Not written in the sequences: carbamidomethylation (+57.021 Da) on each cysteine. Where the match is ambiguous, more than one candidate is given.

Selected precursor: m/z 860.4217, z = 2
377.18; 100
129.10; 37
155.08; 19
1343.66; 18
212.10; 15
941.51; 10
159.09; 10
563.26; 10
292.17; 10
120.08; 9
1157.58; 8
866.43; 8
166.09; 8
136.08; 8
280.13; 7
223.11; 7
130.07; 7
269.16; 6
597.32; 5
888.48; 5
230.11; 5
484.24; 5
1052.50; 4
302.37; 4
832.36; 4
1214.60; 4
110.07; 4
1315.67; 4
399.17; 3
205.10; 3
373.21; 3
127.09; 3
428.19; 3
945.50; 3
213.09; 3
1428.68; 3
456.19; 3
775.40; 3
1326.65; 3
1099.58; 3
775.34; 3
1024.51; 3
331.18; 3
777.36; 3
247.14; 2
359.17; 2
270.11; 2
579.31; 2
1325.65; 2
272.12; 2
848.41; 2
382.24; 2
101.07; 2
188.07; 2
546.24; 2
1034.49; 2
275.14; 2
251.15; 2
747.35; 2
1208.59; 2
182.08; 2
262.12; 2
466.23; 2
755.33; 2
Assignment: VGDSFDGTPEGYIIHL (moderate)
Measured neutral mass: 1718.829 Da
Labelled peaks: imm H 110.07, imm F 120.08, a2 129.10, imm Y 136.08, y2-H2O 251.15, y2 269.16, b3 272.12, y3 382.24, y8 941.51, y10 1099.58, y11 1214.60, y12-H2O 1343.66

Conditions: Sampled organism(s): Legionella pneumophila. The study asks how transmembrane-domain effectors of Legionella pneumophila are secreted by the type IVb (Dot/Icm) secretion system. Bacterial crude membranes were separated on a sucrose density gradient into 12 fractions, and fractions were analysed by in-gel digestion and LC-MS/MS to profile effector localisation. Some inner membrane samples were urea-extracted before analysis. The digestion used trypsin. The instrument was Q Exactive, and the fragmentation method was HCD.